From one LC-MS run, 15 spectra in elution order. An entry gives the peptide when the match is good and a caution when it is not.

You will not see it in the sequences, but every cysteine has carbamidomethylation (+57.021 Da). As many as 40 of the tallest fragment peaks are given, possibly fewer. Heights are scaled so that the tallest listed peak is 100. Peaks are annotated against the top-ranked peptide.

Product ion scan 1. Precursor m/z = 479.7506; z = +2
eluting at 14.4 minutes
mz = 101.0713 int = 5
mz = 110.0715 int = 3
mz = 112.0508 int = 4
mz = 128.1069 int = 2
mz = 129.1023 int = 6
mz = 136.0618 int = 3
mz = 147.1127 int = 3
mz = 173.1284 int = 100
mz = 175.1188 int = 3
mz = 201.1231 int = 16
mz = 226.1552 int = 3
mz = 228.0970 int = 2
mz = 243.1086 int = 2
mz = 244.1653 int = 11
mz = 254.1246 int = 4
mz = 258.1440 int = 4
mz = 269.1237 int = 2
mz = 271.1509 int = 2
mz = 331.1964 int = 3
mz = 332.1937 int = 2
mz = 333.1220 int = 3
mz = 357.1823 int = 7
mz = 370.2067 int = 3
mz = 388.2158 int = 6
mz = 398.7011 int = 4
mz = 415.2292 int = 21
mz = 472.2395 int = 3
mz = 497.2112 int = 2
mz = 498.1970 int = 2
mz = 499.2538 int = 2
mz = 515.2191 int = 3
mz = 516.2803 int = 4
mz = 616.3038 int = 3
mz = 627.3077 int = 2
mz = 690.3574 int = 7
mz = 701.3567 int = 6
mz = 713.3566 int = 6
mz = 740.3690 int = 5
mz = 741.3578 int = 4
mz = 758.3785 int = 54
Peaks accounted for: 173.1284 is a2; 758.3785 is y8; 201.1231 is b2; 244.1653 is y2; 701.3567 is y7; 129.1023 is y1-H2O; 388.2158 is y4; 740.3690 is y8-H2O; 101.0713 is Imm-Q; 516.2803 is y5; 258.1440 is b3; 741.3578 is y8-NH3; 147.1127 is y1; 331.1964 is y3; 226.1552 is y2-H2O; 370.2067 is y4-H2O; 499.2538 is y5-NH3; 243.1086 is internal GGQ; 627.3077 is y6-NH3
Best candidate: SLGGQQGSPK
Conf.: 0.99
Molecular formula: C39H67N13O15 | Precursor mass error: -1.4 ppm | Explained intensity: 73% | Protein match: IQ motif and SEC7 domain-containing protein 1 (Iqsec1, Q8R0S2)

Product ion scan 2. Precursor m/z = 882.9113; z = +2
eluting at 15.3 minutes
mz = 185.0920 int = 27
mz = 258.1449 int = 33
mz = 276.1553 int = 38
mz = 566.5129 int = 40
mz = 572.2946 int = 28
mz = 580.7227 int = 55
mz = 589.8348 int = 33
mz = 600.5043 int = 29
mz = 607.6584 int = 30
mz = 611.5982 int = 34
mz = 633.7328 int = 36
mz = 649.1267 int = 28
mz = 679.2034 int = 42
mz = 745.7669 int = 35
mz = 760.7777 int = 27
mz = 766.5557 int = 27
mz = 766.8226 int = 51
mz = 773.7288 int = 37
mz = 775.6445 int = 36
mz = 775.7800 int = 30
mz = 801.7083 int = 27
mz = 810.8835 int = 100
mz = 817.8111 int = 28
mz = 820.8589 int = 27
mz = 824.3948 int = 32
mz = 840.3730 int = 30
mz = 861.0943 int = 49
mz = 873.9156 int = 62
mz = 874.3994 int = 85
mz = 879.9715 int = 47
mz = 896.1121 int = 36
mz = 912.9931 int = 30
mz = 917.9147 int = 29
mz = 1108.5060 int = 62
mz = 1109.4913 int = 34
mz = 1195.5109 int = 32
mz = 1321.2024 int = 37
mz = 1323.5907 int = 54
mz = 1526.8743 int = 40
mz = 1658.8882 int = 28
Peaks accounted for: 810.8835 is y16++; 874.3994 is y8; 873.9156 is precursor-H2O++; 1108.5060 is y10; 1323.5907 is y13; 276.1553 is y2; 258.1449 is y2-H2O
Best candidate: GSPSLGASPHHSSTGEEK
Conf.: 0.90
Molecular formula: C72H113N23O29 | Precursor mass error: +0.3 ppm | Explained intensity: 28% | Protein match: Rab11 family-interacting protein 5 (Rab11fip5, Q8R361)

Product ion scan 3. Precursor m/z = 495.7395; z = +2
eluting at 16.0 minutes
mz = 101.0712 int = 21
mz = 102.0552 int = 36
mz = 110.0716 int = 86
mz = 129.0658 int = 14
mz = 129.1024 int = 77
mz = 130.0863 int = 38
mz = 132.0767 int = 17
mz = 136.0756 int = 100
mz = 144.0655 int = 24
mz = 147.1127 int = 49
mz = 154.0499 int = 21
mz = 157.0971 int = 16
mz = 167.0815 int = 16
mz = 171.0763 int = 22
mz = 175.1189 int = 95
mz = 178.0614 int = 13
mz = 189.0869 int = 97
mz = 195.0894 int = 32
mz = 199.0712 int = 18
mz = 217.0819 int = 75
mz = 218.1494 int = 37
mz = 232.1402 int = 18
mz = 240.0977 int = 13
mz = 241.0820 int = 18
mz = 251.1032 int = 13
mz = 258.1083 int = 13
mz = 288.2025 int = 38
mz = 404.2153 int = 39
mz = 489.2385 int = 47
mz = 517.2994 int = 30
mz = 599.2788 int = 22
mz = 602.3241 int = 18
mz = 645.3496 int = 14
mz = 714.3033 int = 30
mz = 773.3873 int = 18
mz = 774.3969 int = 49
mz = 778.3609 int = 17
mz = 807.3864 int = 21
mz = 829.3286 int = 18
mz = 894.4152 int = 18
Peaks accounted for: 189.0869 is a2; 129.1024 is y1-H2O; 217.0819 is b2; 147.1127 is y1; 774.3969 is y7; 404.2153 is y4; 130.0863 is y1-NH3; 218.1494 is y2; 102.0552 is Imm-E; 517.2994 is y5; 101.0712 is Imm-Q; 199.0712 is b2-H2O; 645.3496 is y6; 258.1083 is internal GEA; 240.0977 is internal GEA-H2O
Best candidate: SEEQIGEAK
Conf.: 0.99
Molecular formula: C40H67N11O18 | Precursor mass error: -2.1 ppm | Explained intensity: 45% | Protein match: Ankyrin-2 (Ank2, Q8C8R3)

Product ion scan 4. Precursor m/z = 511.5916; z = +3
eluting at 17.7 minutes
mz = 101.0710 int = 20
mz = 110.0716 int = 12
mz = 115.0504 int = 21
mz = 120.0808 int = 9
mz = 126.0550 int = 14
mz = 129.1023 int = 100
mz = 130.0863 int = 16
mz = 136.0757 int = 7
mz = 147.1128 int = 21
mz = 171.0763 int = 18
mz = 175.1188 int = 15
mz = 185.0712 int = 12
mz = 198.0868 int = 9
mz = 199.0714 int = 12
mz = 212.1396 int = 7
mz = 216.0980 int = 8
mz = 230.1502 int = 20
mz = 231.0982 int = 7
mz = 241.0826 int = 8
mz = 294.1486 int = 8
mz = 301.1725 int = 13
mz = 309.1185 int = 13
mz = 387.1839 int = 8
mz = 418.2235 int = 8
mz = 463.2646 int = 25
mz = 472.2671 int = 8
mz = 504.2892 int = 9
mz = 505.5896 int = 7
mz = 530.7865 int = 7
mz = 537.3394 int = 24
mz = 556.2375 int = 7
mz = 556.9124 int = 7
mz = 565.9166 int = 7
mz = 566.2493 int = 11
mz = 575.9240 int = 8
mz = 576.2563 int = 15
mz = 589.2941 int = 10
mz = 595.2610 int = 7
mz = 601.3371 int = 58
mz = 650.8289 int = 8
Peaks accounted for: 129.1023 is y1-H2O; 601.3371 is y5; 537.3394 is y5-CH4SO; 147.1128 is y1; 101.0710 is a1; 230.1502 is y2-CH4SO; 130.0863 is y1-NH3; 301.1725 is y5++; 199.0714 is b2-NH3; 198.0868 is b2-H2O; 504.2892 is y4; 216.0980 is b2; 294.1486 is y2; 650.8289 is y11-NH3++; 556.2375 is b5-H2O; 505.5896 is precursor-H2O+++; 530.7865 is y9++
Best candidate: QSQETETKPPIM[Oxidation]K
Conf.: 0.99
Molecular formula: C64H109N17O24S | Precursor mass error: -1.5 ppm | Explained intensity: 58%

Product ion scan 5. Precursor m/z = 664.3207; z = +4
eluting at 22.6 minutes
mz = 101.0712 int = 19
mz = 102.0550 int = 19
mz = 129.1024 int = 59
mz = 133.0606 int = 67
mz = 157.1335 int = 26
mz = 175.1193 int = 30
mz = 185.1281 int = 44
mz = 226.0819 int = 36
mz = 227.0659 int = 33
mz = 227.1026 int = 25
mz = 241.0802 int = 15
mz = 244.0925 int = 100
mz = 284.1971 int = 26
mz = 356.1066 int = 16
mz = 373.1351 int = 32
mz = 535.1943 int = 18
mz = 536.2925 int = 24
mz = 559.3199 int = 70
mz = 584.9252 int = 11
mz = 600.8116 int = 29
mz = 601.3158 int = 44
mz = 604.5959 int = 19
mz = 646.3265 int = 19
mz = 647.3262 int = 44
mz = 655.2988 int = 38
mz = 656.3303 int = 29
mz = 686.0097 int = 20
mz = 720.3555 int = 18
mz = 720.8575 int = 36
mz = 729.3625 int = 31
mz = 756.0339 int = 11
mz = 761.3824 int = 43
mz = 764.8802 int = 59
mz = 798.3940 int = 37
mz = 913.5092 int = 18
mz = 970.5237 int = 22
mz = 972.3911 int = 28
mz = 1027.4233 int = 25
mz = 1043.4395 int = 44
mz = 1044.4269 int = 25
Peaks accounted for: 244.0925 is b2; 559.3199 is y5; 764.8802 is y14++; 761.3824 is y21+++; 655.2988 is internal PEKDGQ; 226.0819 is b2-H2O; 720.8575 is y13-NH3++; 227.0659 is b2-NH3; 373.1351 is b3; 729.3625 is y13++; 175.1193 is y1; 656.3303 is y12-H2O++; 600.8116 is y11++; 1027.4233 is b9; 227.1026 is internal EP; 536.2925 is y10++; 970.5237 is y9; 686.0097 is y19+++; 101.0712 is Imm-Q; 102.0550 is Imm-E; 720.3555 is y13-H2O++; 913.5092 is y8; 356.1066 is b3-NH3
Best candidate: DQEPEKDGQVAQEETGPEKPSVTR
Conf.: 0.99
Molecular formula: C109H176N32O45 | Precursor mass error: +2.6 ppm | Explained intensity: 59% | Protein match: Cell death regulator Aven (Aven, Q9D9K3)

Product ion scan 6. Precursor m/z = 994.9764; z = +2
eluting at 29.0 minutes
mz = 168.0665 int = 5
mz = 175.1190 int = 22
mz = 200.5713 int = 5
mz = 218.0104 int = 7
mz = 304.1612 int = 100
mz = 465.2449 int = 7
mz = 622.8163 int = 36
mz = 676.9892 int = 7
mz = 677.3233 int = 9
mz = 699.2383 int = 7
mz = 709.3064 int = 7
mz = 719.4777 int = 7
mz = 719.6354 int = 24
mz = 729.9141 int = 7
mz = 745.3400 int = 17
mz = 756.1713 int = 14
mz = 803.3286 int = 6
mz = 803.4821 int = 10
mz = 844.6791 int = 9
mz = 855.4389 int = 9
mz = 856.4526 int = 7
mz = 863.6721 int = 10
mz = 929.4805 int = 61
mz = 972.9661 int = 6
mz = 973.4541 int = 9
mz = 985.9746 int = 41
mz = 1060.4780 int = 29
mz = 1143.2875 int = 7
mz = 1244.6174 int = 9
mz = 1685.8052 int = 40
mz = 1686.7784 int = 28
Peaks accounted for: 304.1612 is y2; 929.4805 is y8; 985.9746 is precursor-H2O++; 1685.8052 is b17; 622.8163 is y11++; 1060.4780 is b11; 175.1190 is y1; 745.3400 is b8; 855.4389 is y7-NH3; 1244.6174 is y11
Best candidate: GPTSTSVDSIDGTPVRDER
Conf.: 0.60

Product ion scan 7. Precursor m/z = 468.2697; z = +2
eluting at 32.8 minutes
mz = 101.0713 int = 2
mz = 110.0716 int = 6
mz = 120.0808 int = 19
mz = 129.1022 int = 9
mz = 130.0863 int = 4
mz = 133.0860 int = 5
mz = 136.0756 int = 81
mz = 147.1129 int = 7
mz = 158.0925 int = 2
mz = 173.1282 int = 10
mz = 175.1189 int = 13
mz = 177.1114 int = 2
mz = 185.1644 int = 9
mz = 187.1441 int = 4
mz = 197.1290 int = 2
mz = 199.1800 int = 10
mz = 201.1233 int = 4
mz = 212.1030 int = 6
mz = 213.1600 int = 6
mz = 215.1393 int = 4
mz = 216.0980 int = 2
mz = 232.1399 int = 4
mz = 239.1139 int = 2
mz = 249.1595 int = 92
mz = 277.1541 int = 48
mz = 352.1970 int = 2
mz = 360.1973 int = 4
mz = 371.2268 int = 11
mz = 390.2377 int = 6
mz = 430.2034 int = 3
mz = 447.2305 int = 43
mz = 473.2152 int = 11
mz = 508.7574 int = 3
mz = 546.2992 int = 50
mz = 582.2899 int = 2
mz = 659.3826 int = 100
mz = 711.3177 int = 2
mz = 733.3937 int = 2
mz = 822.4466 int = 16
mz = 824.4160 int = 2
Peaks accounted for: 659.3826 is y6; 249.1595 is a2; 136.0756 is Imm-Y; 546.2992 is y5; 277.1541 is b2; 447.2305 is y4; 822.4466 is y7; 175.1189 is y1; 185.1644 is internal LV-CO; 213.1600 is internal LV; 390.2377 is b3; 232.1399 is y2; 360.1973 is y3; 430.2034 is y4-NH3; 158.0925 is y1-NH3; 101.0713 is Imm-Q; 216.0980 is internal SQ
Best candidate: LYLVSQGR
Conf.: 0.99
Molecular formula: C42H70N12O12 | Precursor mass error: +1.3 ppm | Explained intensity: 79% | Protein match: Focadhesin (Focad, A2AKG8)

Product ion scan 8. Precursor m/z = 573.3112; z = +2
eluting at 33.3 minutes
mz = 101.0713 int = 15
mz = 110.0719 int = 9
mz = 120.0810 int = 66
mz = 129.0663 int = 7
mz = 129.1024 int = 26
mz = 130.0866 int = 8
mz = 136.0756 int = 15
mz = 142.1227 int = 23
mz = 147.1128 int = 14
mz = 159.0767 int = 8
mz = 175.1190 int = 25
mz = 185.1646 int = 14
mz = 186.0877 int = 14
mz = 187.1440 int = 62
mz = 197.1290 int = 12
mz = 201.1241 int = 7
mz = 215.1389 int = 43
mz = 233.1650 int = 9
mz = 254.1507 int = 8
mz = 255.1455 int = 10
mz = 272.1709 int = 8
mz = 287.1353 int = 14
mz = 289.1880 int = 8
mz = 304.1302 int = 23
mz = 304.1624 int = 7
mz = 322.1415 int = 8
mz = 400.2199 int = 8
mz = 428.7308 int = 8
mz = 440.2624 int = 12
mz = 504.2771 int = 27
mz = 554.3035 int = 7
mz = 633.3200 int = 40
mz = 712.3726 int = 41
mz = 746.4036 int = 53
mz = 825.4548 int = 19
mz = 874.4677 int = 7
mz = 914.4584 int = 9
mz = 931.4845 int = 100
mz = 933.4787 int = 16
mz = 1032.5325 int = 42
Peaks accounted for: 931.4845 is y8; 187.1440 is a2; 746.4036 is y6; 215.1389 is b2; 1032.5325 is y9; 633.3200 is y5; 504.2771 is y4; 175.1190 is y1; 101.0713 is Imm-Q; 287.1353 is y2-NH3; 186.0877 is internal GQ; 197.1290 is b2-H2O; 914.4584 is y8-NH3; 428.7308 is y7-H2O++; 400.2199 is b4; 159.0767 is internal TG; 254.1507 is b3-H2O; 304.1624 is y2; 874.4677 is y7; 201.1241 is internal SL
Best candidate: ITGQLESLER
Conf.: 0.99
Molecular formula: C48H84N14O18 | Precursor mass error: -0.8 ppm | Explained intensity: 60% | Protein match: Microtubule-actin cross-linking factor 1, isoforms 6/7 (Macf1, Q69ZZ9)
Apparently also in the isolation window: SSFLGTNPAPR, 2+, precursor 573.80. Ions: 272.1709 is y2; 322.1415 is b3; 440.2624 is y4; 554.3035 is y5; 712.3726 is y7; 825.4548 is y8

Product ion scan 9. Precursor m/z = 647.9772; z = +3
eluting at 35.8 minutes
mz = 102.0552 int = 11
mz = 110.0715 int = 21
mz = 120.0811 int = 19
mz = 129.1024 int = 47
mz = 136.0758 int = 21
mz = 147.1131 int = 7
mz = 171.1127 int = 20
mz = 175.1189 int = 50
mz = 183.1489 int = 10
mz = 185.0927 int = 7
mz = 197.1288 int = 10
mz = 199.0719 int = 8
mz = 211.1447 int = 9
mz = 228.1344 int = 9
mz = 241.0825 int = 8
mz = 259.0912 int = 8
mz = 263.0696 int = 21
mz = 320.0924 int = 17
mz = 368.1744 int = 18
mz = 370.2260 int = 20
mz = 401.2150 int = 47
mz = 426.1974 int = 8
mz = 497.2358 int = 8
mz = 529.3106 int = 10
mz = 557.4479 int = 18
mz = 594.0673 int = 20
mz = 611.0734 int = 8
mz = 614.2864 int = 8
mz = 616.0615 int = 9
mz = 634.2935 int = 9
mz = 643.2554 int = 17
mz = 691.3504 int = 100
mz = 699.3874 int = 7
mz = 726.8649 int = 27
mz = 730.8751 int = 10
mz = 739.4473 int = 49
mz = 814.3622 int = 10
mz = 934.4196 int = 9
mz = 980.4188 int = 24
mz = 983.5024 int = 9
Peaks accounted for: 691.3504 is y12++; 175.1189 is y1; 739.4473 is y6; 401.2150 is y3; 726.8649 is y13++; 263.0696 is internal DM[Oxidation]; 171.1127 is b2; 370.2260 is y6++; 320.0924 is internal GDM[Oxidation]; 643.2554 is internal PSVDED; 102.0552 is Imm-E; 529.3106 is y4; 183.1489 is internal PL-CO; 211.1447 is internal PL; 228.1344 is b3; 497.2358 is b6-CH4SO; 426.1974 is b5-CH4SO; 185.0927 is internal PS
Best candidate: LGGDM[Oxidation]APSVDEDPLKPER
Conf.: 0.99
Molecular formula: C81H132N22O31S | Precursor mass error: -2.7 ppm | Explained intensity: 59% | Protein match: Serine/threonine-protein kinase LMTK3 (Lmtk3, Q5XJV6)

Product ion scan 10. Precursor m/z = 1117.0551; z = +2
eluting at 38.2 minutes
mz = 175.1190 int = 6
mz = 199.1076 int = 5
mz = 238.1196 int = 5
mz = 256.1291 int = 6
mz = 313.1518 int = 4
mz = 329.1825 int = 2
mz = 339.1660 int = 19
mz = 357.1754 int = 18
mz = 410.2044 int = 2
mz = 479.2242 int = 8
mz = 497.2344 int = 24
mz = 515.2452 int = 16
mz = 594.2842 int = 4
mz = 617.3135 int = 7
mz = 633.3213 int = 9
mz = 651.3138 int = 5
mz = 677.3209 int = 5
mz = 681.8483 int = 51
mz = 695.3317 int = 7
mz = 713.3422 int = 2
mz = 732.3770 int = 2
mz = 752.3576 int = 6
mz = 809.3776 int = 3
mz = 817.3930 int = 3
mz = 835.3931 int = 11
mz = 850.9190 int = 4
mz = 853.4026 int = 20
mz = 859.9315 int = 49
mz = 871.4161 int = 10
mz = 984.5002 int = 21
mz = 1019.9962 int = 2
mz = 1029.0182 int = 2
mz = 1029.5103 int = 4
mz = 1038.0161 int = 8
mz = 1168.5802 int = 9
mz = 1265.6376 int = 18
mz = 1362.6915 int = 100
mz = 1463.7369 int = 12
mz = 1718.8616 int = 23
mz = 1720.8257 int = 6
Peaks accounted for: 1362.6915 is y15; 681.8483 is y15++; 859.9315 is y19++; 497.2344 is b6-H2O; 1718.8616 is y19; 984.5002 is y11; 853.4026 is b10-H2O; 339.1660 is b4-H2O; 1265.6376 is y14; 357.1754 is b4; 515.2452 is b6; 1463.7369 is y16; 871.4161 is b10; 1168.5802 is y13; 633.3213 is y14++; 1038.0161 is y23++; 617.3135 is y6; 752.3576 is b9-H2O; 256.1291 is b3; 175.1190 is y1; 199.1076 is internal PT; 238.1196 is b3-H2O; 651.3138 is b8-H2O; 594.2842 is b7-H2O; 1029.5103 is y23-NH3++; 850.9190 is y19-H2O++; 313.1518 is internal GTPG; 329.1825 is a4; 1029.0182 is y23-H2O++; 732.3770 is y16++
Best candidate: ASPTGTPGTTPPPSPGGGVGGAAWR
Conf.: 0.90
Molecular formula: C97H149N29O32 | Precursor mass error: +1.5 ppm | Explained intensity: 90% | Protein match: Serine/threonine-protein kinase BRSK1 (Brsk1, Q5RJI5)

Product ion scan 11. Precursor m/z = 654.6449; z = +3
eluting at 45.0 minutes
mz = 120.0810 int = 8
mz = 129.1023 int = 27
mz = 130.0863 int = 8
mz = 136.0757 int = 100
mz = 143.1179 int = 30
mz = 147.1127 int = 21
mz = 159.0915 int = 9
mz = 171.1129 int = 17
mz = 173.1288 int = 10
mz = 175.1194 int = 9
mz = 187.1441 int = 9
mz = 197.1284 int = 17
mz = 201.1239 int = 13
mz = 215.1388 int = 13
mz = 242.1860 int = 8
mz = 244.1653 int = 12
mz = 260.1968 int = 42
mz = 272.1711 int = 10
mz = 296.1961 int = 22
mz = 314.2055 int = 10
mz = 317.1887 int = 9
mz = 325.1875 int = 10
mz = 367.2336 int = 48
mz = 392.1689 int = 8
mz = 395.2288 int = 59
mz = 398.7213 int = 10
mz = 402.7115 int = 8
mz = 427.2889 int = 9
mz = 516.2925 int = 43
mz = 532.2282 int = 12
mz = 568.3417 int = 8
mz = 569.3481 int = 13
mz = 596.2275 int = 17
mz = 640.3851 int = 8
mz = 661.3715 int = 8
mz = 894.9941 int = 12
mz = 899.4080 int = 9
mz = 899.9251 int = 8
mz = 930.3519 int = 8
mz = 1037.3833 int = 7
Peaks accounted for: 136.0757 is Imm-Y; 296.1961 is b3-H2O; 596.2275 is y5; 197.1284 is b2-H2O; 215.1388 is b2; 532.2282 is y5-CH4SO; 314.2055 is b3; 187.1441 is a2; 175.1194 is y1; 427.2889 is b4; 930.3519 is y8; 392.1689 is y3
Best candidate: ITVIIGGSYGAGNYGM[Oxidation]CGR
Conf.: 0.90
Molecular formula: C83H132N24O27S2 | Precursor mass error: -0.3 ppm | Explained intensity: 33% | Protein match: Methylcrotonoyl-CoA carboxylase beta chain, mitochondrial (Mccc2, Q3ULD5)

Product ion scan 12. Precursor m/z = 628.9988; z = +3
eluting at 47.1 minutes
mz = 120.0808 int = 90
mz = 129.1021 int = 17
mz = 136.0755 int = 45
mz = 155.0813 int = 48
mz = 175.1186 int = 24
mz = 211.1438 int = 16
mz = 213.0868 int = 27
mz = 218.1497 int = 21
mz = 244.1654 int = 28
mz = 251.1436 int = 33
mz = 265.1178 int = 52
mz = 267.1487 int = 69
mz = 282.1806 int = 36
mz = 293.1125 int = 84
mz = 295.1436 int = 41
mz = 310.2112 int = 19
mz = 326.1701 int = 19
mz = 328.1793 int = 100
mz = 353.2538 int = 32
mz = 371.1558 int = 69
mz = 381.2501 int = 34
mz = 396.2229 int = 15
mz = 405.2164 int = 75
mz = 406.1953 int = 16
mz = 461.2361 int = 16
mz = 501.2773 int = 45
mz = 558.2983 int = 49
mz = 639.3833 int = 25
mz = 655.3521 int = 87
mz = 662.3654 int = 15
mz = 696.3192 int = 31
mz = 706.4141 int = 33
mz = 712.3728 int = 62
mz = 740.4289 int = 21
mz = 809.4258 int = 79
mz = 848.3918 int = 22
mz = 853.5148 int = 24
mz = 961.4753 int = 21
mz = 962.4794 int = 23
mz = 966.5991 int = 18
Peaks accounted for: 328.1793 is y7++; 655.3521 is y7; 809.4258 is y9; 405.2164 is y9++; 371.1558 is internal PSAD; 712.3728 is y8; 558.2983 is y6; 155.0813 is internal PG; 501.2773 is y5; 282.1806 is b3; 381.2501 is b4; 706.4141 is b7; 251.1436 is y5++; 353.2538 is a4; 213.0868 is internal PD; 175.1186 is y1; 310.2112 is internal PLV; 326.1701 is internal PDI; 211.1438 is internal PL
Best candidate: APLVPDIPSADPGPGPAASR
Conf.: 0.90
Molecular formula: C83H133N23O27 | Precursor mass error: +0.2 ppm | Explained intensity: 56% | Protein match: N-terminal EF-hand calcium-binding protein 2 (Necab2, Q91ZP9)
Apparently also in the isolation window: YEILTPNAIPK, 2+, precursor 629.86. Ions: 244.1654 is y2; 293.1125 is b2; 406.1953 is b3; 639.3833 is y6; 740.4289 is y7; 853.5148 is y8; 966.5991 is y9

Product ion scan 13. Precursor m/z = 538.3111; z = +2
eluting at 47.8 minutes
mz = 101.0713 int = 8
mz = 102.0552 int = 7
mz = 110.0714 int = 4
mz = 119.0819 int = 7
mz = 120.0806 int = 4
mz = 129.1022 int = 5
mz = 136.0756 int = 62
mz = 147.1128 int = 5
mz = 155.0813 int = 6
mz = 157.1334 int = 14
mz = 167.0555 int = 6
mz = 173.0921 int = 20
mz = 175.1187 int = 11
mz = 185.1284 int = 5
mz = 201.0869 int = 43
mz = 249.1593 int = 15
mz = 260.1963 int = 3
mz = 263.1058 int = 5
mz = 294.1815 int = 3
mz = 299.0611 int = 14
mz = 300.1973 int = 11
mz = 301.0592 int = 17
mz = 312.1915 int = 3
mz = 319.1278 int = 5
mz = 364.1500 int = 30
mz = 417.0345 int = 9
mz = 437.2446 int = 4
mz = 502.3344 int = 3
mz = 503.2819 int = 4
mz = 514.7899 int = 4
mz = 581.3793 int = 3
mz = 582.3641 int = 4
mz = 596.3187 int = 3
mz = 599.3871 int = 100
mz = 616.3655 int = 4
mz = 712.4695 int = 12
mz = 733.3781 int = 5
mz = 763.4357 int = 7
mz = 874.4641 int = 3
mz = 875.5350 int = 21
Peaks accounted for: 599.3871 is y5; 136.0756 is Imm-Y; 201.0869 is b2; 364.1500 is b3; 875.5350 is y7; 173.0921 is a2; 712.4695 is y6; 300.1973 is y5++; 175.1187 is y1; 102.0552 is Imm-E; 582.3641 is y5-NH3; 312.1915 is internal IPT; 502.3344 is y4; 294.1815 is internal IPT-H2O; 581.3793 is y5-H2O
Best candidate: AEYIPTIIR
Conf.: 0.99
Molecular formula: C50H82N12O14 | Precursor mass error: +0.3 ppm | Explained intensity: 67% | Protein match: NMDA receptor synaptonuclear signaling and neuronal migration factor (Nsmf, Q99NF2)

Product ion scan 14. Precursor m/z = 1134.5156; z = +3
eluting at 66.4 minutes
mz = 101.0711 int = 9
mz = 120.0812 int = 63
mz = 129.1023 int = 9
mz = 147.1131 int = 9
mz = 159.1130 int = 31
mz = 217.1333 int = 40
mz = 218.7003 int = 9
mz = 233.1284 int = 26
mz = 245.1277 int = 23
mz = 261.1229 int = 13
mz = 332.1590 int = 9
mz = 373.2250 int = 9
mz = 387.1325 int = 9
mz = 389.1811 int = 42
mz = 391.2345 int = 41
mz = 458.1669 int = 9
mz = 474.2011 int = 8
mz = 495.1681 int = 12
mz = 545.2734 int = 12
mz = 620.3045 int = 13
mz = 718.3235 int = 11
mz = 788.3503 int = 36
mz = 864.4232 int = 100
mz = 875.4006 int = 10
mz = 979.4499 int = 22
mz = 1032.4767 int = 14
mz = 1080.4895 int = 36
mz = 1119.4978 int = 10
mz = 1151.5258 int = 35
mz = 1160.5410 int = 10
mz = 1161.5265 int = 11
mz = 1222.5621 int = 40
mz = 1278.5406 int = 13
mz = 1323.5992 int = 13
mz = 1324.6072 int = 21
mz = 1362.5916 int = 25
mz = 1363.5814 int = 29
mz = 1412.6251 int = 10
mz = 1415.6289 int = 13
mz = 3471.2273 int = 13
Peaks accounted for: 864.4232 is y8; 120.0812 is Imm-F; 391.2345 is y3; 1222.5621 is y12; 217.1333 is internal PF-CO; 1080.4895 is y10; 788.3503 is b8; 1151.5258 is y11; 1362.5916 is b13; 245.1277 is internal PF; 979.4499 is y9; 1324.6072 is y13 M+1; 1032.4767 is b10; 1323.5992 is y13; 620.3045 is y6; 545.2734 is y5-H2O; 1161.5265 is b22++; 1160.5410 is b11; 129.1023 is y1-H2O; 373.2250 is y3-H2O; 332.1590 is internal PFS; 101.0711 is a2; 147.1131 is y1; 474.2011 is internal PFGGD
Best candidate: GADPFKGDPFQSDPFSEQQTAATDPFGGDPFK
Conf.: 0.90
Molecular formula: C153H213N37O52 | Precursor mass error: +2.6 ppm | Explained intensity: 70% | Protein match: Epidermal growth factor receptor substrate 15-like 1 (Eps15l1, Q60902)

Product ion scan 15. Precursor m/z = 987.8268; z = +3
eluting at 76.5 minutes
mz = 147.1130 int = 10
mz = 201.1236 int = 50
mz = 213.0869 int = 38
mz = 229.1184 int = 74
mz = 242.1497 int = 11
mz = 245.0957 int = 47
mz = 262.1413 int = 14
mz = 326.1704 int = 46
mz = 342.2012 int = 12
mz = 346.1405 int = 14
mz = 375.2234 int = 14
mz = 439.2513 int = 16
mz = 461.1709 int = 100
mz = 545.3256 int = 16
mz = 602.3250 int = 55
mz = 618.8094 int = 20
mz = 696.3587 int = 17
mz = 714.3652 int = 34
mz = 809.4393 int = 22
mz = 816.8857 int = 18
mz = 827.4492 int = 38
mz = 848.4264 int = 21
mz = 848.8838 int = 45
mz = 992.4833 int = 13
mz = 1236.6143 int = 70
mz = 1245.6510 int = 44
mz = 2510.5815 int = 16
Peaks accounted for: 461.1709 is internal PM[Oxidation]TD; 1236.6143 is y12; 326.1704 is internal LPD; 848.8838 is y16++; 827.4492 is b8; 714.3652 is b7; 809.4393 is b8-H2O; 848.4264 is y8; 618.8094 is y12++; 816.8857 is y16-CH4SO++; 696.3587 is b7-H2O; 439.2513 is internal LLPD; 545.3256 is y5; 262.1413 is y2; 346.1405 is internal PM[Oxidation]T; 375.2234 is y3; 992.4833 is y10; 342.2012 is internal DLL; 147.1130 is y1
Best candidate: SPDTSLLLPDLLPM[Oxidation]TDPFGSTSDAVIDK
Conf.: 0.90
Molecular formula: C130H209N29O47S | Precursor mass error: +0.3 ppm | Explained intensity: 62% | Protein match: AP2-associated protein kinase 1 (Aak1, Q3UHJ0)

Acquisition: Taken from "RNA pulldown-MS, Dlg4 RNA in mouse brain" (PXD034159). Sample origin: Mus musculus. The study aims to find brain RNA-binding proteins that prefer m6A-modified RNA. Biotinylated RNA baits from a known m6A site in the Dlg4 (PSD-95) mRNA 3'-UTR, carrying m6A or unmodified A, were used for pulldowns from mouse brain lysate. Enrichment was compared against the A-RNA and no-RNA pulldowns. Sample details: material: brain lysate; extract: RNA pulldown eluate (biotin elution). Proteins were subjected to digestion with trypsin. MS/MS acquired on Q Exactive HF.